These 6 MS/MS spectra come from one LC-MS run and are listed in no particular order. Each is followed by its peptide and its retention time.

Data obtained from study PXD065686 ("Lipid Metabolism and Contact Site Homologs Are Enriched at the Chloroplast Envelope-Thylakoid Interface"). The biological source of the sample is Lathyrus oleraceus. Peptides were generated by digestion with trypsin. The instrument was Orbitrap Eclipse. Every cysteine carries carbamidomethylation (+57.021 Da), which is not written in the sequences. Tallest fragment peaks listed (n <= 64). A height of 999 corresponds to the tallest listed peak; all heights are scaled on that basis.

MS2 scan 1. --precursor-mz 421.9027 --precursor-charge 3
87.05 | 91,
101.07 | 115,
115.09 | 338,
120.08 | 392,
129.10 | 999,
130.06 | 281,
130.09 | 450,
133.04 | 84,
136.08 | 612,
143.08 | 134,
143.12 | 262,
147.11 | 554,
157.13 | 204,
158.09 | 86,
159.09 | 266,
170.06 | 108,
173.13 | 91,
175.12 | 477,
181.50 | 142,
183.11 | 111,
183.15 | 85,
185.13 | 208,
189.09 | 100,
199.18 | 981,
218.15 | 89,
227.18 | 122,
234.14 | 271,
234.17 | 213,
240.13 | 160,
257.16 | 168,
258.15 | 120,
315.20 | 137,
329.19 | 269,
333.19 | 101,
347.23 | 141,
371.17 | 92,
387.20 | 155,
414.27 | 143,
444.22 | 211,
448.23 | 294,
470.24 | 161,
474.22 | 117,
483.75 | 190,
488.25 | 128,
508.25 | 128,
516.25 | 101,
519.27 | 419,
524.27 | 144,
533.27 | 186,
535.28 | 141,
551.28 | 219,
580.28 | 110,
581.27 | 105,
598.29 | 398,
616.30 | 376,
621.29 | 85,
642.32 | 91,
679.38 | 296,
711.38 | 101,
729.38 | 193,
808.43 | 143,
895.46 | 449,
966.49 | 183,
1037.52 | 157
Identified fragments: 147.11: y1; 551.28: y4; 679.38: y5; 808.43: y6; 895.46: y7; 448.23: y7^2+; 966.49: y8; 483.75: y8^2+; 1037.52: y9; 519.27: y9^2+; 227.18: b2; 129.10: y1-H2O; 130.09: y1-NH3; 257.16: y2-H2O; 258.15: y2-NH3; 533.27: y4-H2O; 199.18: a2; 474.22: int. SEKE; 101.07: Imm-Q; 120.08: Imm-F
Candidate: IIAASEKEFQK (near certain, 99%)
Eluted at 23.6 min

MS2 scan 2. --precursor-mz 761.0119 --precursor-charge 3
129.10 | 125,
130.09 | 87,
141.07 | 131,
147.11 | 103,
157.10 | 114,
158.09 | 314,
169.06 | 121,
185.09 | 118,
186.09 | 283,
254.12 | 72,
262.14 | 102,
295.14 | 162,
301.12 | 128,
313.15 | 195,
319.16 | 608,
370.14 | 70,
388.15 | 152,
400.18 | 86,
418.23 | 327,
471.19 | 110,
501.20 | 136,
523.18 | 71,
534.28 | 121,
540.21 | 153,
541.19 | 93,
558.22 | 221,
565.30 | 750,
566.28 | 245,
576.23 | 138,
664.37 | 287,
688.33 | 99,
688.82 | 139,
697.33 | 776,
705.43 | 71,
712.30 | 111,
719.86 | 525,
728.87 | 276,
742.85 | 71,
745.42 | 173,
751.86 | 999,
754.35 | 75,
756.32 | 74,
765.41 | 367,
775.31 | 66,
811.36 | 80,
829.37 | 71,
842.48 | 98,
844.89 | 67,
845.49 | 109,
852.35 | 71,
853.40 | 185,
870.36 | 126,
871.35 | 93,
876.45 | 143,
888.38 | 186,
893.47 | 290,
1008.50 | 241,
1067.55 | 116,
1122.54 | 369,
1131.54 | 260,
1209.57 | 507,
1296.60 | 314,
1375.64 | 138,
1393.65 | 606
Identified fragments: 147.11: y1; 262.14: y2; 319.16: y3; 418.23: y4; 565.30: y5; 664.37: y6; 765.41: y7; 893.47: y8; 1008.50: y9; 1122.54: y10; 1209.57: y11; 1296.60: y12; 1393.65: y13; 697.33: y13^2+; 754.35: y14^2+; 853.40: y16^2+; 186.09: b2; 301.12: b3; 388.15: b4; 576.23: b6; 888.38: b9; 129.10: y1-H2O; 130.09: y1-NH3; 876.45: y8-NH3; 1375.64: y13-H2O; 688.33: y13-H2O^2+; 688.82: y13-NH3^2+; 844.89: y16-NH3^2+; 169.06: b2-NH3; 370.14: b4-H2O; 471.19: b5-H2O; 558.22: b6-H2O; 756.32: b8-H2O; 870.36: b9-H2O; 871.35: b9-NH3; 158.09: a2; 157.10: int. VG; 185.09: int. SP; 295.14: int. PTN-H2O; 313.15: int. PTN; 400.18: int. SPTN; 501.20: int. PSSND
Candidate: NADSTSPTNPSSNDQTVFVGDK (near certain, 99%)
Eluted at 45.4 min

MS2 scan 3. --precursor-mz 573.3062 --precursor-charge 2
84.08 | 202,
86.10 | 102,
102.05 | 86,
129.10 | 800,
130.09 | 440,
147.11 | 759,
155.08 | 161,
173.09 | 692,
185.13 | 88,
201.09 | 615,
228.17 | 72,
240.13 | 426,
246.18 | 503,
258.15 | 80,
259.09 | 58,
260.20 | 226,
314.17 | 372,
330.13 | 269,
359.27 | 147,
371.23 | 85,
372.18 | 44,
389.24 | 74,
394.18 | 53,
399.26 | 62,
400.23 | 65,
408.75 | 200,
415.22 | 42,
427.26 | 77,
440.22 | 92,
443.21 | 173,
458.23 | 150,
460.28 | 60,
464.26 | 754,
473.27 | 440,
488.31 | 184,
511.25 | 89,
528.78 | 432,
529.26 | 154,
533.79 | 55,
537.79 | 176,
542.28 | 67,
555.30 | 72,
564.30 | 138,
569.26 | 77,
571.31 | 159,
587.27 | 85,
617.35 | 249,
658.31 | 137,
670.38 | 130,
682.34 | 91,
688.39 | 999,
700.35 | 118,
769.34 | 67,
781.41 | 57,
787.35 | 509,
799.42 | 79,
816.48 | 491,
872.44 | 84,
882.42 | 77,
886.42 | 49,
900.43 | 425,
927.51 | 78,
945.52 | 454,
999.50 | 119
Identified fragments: 147.11: y1; 246.18: y2; 359.27: y3; 488.31: y4; 617.35: y5; 688.39: y6; 816.48: y7; 408.75: y7^2+; 945.52: y8; 473.27: y8^2+; 537.79: y9^2+; 201.09: b2; 330.13: b3; 458.23: b4; 529.26: b5; 658.31: b6; 787.35: b7; 394.18: b7^2+; 900.43: b8; 999.50: b9; 129.10: y1-H2O; 130.09: y1-NH3; 228.17: y2-H2O; 670.38: y6-H2O; 400.23: y7-NH3^2+; 927.51: y8-H2O; 464.26: y8-H2O^2+; 528.78: y9-H2O^2+; 440.22: b4-H2O; 511.25: b5-H2O; 769.34: b7-H2O; 882.42: b8-H2O; 173.09: a2; 872.44: a8; 564.30: precursor-H2O^2+; 240.13: int. EK-H2O; 258.15: int. EK; 259.09: int. EE; 372.18: int. EEI; 443.21: int. AEEI; 84.08: Imm-K-NH3; 86.10: Imm-L/I; 102.05: Imm-E
Candidate: AEEKAEEIVK (near certain, 99%)
Eluted at 15.7 min

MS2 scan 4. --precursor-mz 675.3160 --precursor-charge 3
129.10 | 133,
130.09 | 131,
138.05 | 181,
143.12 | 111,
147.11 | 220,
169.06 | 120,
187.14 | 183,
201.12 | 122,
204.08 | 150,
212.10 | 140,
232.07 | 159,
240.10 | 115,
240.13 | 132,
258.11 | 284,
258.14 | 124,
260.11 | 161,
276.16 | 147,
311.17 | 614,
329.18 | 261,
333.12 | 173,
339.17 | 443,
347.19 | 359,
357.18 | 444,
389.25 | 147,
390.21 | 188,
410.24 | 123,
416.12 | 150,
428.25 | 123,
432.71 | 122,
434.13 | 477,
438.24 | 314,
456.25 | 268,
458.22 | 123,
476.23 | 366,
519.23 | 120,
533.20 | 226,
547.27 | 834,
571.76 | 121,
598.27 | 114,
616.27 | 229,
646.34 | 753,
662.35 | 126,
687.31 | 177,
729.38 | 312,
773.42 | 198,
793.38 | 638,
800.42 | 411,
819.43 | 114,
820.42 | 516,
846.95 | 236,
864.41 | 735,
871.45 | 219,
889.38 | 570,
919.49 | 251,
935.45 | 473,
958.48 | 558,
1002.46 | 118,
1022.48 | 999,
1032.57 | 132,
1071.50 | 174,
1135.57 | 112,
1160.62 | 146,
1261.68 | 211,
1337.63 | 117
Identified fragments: 147.11: y1; 276.16: y2; 347.19: y3; 476.23: y4; 547.27: y5; 646.34: y6; 793.38: y7; 864.41: y8; 432.71: y8^2+; 935.45: y9; 1022.48: y10; 1135.57: y11; 1337.63: y13; 258.11: b3; 357.18: b4; 456.25: b5; 616.27: b6; 687.31: b7; 889.38: b9; 1002.46: b10; 129.10: y1-H2O; 130.09: y1-NH3; 258.14: y2-H2O; 329.18: y3-H2O; 458.22: y4-H2O; 729.38: y7-CH4SO; 800.42: y8-CH4SO; 871.45: y9-CH4SO; 958.48: y10-CH4SO; 169.06: b2-H2O; 240.10: b3-H2O; 339.17: b4-H2O; 438.24: b5-H2O; 598.27: b6-H2O; 428.25: a5; 201.12: int. IS; 204.08: int. CA-CO; 232.07: int. CA; 260.11: int. VC; 434.13: int. CASD
Candidate: EGAVVCASDISAAM[+15.9949]VAEAEK (near certain, 99%)
Eluted at 64.3 min

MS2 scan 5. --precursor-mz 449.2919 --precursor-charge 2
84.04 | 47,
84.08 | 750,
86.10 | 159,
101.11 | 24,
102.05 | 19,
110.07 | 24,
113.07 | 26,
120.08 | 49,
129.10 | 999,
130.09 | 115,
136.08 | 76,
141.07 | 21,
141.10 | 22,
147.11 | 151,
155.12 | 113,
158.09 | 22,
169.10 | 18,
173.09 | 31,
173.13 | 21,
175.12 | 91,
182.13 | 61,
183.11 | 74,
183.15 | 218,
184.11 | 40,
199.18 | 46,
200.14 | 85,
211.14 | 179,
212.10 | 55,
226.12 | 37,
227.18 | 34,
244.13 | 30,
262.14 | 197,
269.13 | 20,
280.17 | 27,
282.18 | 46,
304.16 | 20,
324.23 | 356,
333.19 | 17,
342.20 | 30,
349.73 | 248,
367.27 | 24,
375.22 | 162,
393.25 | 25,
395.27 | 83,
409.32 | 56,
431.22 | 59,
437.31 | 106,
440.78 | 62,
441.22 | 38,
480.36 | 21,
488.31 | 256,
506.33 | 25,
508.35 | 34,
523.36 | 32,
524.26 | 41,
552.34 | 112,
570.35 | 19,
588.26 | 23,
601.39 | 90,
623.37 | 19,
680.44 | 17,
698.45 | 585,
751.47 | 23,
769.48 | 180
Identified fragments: 147.11: y1; 262.14: y2; 375.22: y3; 488.31: y4; 601.39: y5; 698.45: y6; 349.73: y6^2+; 769.48: y7; 200.14: b2; 523.36: b5; 751.47: b7; 129.10: y1-H2O; 130.09: y1-NH3; 244.13: y2-H2O; 680.44: y6-H2O; 182.13: b2-H2O; 183.11: b2-NH3; 280.17: b3-NH3; 393.25: b4-NH3; 506.33: b5-NH3; 101.11: a1; 440.78: precursor-NH3^2+; 282.18: int. API; 324.23: int. PIL; 342.20: int. LID; 395.27: int. APIL; 437.31: int. PILI; 552.34: int. PILID; 84.08: Imm-K-NH3; 86.10: Imm-L/I
Candidate: KAPILIDK (near certain, 99%)
Eluted at 21.2 min

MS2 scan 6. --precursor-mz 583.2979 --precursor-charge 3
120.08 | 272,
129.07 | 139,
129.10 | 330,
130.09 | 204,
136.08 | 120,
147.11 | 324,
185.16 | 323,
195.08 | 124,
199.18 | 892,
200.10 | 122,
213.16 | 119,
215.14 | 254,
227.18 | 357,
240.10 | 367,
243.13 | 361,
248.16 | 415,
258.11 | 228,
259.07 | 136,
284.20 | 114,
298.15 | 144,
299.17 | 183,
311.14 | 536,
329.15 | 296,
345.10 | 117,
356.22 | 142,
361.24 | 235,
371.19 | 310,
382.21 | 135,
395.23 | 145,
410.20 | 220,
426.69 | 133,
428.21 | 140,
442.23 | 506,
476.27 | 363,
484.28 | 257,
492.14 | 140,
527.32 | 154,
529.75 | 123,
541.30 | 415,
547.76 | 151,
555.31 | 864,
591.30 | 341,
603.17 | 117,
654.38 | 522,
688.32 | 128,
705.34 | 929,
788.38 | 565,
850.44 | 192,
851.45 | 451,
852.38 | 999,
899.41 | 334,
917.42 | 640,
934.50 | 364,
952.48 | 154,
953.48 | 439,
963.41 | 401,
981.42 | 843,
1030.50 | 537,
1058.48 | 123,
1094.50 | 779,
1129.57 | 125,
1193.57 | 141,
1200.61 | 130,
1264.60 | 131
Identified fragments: 147.11: y1; 248.16: y2; 361.24: y3; 476.27: y4; 591.30: y5; 705.34: y6; 852.38: y7; 426.69: y7^2+; 981.42: y8; 1094.50: y9; 547.76: y9^2+; 1193.57: y10; 1264.60: y11; 227.18: b2; 356.22: b3; 484.28: b4; 555.31: b5; 654.38: b6; 129.10: y1-H2O; 130.09: y1-NH3; 688.32: y6-NH3; 788.38: y7-CH4SO; 917.42: y8-CH4SO; 963.41: y8-H2O; 1030.50: y9-CH4SO; 1129.57: y10-CH4SO; 1200.61: y11-CH4SO; 199.18: a2; 527.32: a5; 185.16: int. VL-CO; 200.10: int. QA; 213.16: int. VL; 215.14: int. LT; 240.10: int. EQ-H2O; 243.13: int. LE; 258.11: int. EQ; 284.20: int. AVL; 299.17: int. QAV; 311.14: int. EQA-H2O; 329.15: int. EQA; 345.10: int. NDD; 371.19: int. LEQ; 428.21: int. EQAV; 442.23: int. LEQA; 492.14: int. M[+15.9949]NDD
Candidate: ILEQAVLEM[+15.9949]NDDLTK (near certain, 99%)
Eluted at 67.8 min